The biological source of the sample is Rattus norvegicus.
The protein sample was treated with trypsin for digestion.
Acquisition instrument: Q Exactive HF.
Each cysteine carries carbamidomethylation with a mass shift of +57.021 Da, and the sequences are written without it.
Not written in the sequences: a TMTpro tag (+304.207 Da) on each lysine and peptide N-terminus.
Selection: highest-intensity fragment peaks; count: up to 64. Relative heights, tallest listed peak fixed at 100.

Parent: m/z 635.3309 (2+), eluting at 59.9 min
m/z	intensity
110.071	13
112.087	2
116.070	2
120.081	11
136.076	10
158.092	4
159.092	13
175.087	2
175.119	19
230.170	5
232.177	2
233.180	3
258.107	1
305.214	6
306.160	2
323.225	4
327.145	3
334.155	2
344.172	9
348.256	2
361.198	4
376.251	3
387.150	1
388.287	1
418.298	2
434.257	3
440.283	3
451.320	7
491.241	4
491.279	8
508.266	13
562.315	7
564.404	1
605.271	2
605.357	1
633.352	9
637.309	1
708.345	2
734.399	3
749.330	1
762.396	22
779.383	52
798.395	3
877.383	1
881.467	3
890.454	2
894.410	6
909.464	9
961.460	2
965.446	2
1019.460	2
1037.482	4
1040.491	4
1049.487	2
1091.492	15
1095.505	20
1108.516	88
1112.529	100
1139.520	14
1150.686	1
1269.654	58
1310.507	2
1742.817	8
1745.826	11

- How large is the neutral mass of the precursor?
  In daltons, 1268.647, from (m/z − 1.00728) × 2.

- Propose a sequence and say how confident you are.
    ADAAEFWR	secure

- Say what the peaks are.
  112.087: R-NH3 immonium
120.081: F immonium
158.092: y1-NH3
159.092: W immonium
175.119: y1
258.107: internal-DAA
305.214: intact tag
344.172: y2-NH3
348.256: a1
361.198: y2
376.251: b1
387.150: internal-DAAE
491.241: y3-NH3
491.279: b2
508.266: y3
562.315: b3
605.357: a4
633.352: b4
637.309: y4
708.345: y5
734.399: a5
762.396: b5
779.383: y6
877.383: y7-NH3
881.467: a6
894.410: y7
909.464: b6
1269.654: precursor

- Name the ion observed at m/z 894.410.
  Ion y7 is the peak at m/z 894.410: the last 7 residues (DAAEFWR), charge 1+.